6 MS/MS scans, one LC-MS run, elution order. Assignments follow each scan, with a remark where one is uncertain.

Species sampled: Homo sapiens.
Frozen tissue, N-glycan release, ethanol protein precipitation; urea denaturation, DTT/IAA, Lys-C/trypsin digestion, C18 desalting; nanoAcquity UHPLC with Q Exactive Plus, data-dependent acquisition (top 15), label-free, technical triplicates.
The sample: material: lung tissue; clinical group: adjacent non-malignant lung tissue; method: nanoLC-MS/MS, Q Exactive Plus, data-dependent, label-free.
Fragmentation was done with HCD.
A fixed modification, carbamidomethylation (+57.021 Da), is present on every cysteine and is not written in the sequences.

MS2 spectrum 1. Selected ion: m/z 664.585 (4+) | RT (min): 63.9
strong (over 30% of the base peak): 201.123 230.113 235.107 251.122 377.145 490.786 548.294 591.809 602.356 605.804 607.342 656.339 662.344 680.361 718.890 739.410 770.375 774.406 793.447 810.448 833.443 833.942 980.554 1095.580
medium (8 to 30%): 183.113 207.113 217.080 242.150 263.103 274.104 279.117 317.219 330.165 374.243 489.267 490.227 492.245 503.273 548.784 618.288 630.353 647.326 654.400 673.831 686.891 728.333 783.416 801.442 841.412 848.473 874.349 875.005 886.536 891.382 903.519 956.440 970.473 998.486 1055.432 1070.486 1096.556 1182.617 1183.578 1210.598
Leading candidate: FDNLQSGEVTQLLNTM(ox)GHHTVGLK
Confidence in the match: very high, 99%
Other contenders: n/a
Interpreted peaks:
662.344: y12++
718.890: y13++
605.804: y11++
833.942: y15++ M+1
377.145: b3
833.443: y15++
774.406: y14-NH3++
235.107: a2
317.219: y3
891.382: b8
848.473: y8
330.165: int. EVT
874.349: b8-NH3
263.103: b2
490.227: b4
801.442: y15-CH4SO++
654.400: y6
618.288: b5
1210.598: y11
274.104: int. SGE
548.784: y10++
686.891: y13-CH4SO++
1096.556: y10

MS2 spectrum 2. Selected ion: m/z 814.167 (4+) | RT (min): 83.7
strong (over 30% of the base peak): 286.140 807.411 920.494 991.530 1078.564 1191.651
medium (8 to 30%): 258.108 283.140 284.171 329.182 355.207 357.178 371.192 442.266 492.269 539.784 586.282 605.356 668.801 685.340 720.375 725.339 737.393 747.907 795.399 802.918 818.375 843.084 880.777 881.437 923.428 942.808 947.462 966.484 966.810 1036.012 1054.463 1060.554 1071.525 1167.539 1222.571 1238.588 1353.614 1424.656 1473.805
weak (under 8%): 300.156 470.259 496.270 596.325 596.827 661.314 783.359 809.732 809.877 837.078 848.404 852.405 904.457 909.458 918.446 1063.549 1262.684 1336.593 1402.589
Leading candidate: KKVADALTN(deam)AVAHVDDMPNALSALSDLHAHK
Confidence in the match: high, 90%
Other contenders: KKVADALTNAVAHVDDMPNALSALSDLHAHK selected as M+1 (very low, 10%)
The extra dalton could be deamidation or an isotope peak.
Interpreted peaks for the leading candidate:
1078.564: y10
807.411: y7
286.140: int. VAD
920.494: y8
991.530: y9
1191.651: y11
737.393: y14++
283.140: int. PNA
357.178: int. VADA
605.356: y5
258.108: int. ADA
966.810: y28+++
492.269: y4
1071.525: y20++
539.784: y10++
371.192: int. ADAL
355.207: y3
720.375: y6
1036.012: y19++
284.171: y2
1060.554: y10-H2O
802.918: y15++
596.827: y11++ M+1
300.156: int. DAL
809.732: y23+++
496.270: y9++
1262.684: y12
596.325: y11++

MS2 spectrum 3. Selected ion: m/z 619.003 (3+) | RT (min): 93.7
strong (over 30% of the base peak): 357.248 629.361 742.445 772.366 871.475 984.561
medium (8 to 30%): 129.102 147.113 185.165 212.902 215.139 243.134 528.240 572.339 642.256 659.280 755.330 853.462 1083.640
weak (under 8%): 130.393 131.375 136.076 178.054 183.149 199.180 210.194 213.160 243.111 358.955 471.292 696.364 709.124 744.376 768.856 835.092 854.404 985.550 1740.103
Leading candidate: N(deam)GLNQMIVIELGTNPLK
Confidence in the match: low, 60%
Other contenders: NGLN(deam)QMIVIELGTNPLK (very low, 25%); NGLNQ(deam)MIVIELGTNPLK (very low, 10%)
The site of the modification is ambiguous.
Interpreted peaks for the leading candidate:
629.361: y6
742.445: y7
357.248: y3
772.366: b7
243.134: int. IE
659.280: b6
572.339: y5
215.139: int. IE-CO
528.240: b5
147.113: y1
642.256: b6-NH3
129.102: y1-H2O
185.165: int. IV-CO
1083.640: y10
471.292: y4
854.404: b8-NH3
243.111: int. NQ
213.160: int. IV

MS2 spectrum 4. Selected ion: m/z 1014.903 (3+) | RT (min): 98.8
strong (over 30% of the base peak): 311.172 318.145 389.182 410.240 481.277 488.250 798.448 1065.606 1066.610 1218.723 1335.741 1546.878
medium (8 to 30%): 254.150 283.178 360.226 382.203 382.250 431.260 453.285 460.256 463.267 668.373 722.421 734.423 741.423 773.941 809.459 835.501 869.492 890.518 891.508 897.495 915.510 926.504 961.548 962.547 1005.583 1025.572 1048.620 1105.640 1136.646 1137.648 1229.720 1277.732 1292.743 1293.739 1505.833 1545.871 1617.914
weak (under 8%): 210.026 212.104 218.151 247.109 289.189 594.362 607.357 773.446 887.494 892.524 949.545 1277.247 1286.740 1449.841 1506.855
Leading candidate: (ac)-PGVGLAPGVGVAPGVGVAPGVGVAPGIGPGGVAAAAK
Confidence in the match: high, 90%
Other contenders: n/a
Interpreted peaks:
1066.610: y13 M+1
1065.606: y13
798.448: y10
1545.871: y19
1137.648: y14 M+1
741.423: y9
1136.646: y14
1292.743: y16
431.260: y5
360.226: y4
773.446: y19++
289.189: y3
949.545: y35+++
218.151: y2

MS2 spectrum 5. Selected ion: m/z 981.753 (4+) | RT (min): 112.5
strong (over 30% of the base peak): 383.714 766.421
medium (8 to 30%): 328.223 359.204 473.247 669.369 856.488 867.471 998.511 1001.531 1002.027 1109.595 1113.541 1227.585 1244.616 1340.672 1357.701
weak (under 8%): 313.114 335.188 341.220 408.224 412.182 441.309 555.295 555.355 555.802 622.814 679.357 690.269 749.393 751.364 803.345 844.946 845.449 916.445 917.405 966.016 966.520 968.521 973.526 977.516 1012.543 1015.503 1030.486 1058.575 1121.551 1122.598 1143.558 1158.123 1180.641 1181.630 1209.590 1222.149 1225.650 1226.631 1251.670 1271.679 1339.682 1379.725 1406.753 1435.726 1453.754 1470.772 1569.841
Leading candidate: TLILNPDNSFEILVDQSVVNSGNLLNDMTPPVNPSR selected as M+1
Confidence in the match: high, 85%
Other contenders: n/a
Interpreted peaks:
766.421: y7
383.714: y7++
867.471: y8
1227.585: y11
1244.616: b11
359.204: y3
1113.541: y10
473.247: y4
328.223: b3
669.369: y6
1357.701: b12
1340.672: y12
998.511: y9
1470.772: b13
441.309: b4
555.355: b5
555.295: y5-NH3
1435.726: y13-H2O
335.188: y6++
749.393: y7-NH3
341.220: int. ILN
1453.754: y13
690.269: int. PDNSFE
408.224: int. PPVN
1569.841: b14
1339.682: b12-H2O

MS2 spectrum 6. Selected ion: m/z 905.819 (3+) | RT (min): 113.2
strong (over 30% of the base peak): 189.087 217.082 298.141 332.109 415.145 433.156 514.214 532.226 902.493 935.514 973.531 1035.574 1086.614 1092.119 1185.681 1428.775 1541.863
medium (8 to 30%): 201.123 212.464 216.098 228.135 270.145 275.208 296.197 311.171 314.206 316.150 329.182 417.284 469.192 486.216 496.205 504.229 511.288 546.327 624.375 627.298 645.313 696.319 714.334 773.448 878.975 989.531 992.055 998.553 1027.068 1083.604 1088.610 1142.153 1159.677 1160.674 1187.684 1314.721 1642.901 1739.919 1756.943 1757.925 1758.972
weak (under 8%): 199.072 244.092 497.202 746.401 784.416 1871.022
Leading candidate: SEDTVISILNTINEVIAENLEAAKK selected as M+1
Confidence in the match: high, 90%
Other contenders: n/a
Interpreted peaks:
1428.775: y13
415.145: b4-H2O
1086.614: y10
973.531: y9
217.082: b2
514.214: b5-H2O
1092.119: y20++
1035.574: y19++
433.156: b4
935.514: y17++
1185.681: y11
532.226: b5
332.109: b3
298.141: int. DTV-H2O
902.493: y8
189.087: a2
1541.863: y14
201.123: int. TV
1314.721: y12
1756.943: y16
878.975: y16++
992.055: y18++
504.229: a5
773.448: y7
417.284: y4
314.206: int. TVI
486.216: int. ENLE
296.197: int. TVI-H2O
329.182: int. LNT
1642.901: y15
627.298: b6-H2O
275.208: y2
316.150: int. DTV
1083.604: y20-NH3++
311.171: int. LNT-H2O
546.327: y5
714.334: b7-H2O
216.098: int. NT
1739.919: y16-NH3
228.135: int. LN
645.313: b6
1027.068: y19-NH3++
244.092: int. NE
199.072: b2-H2O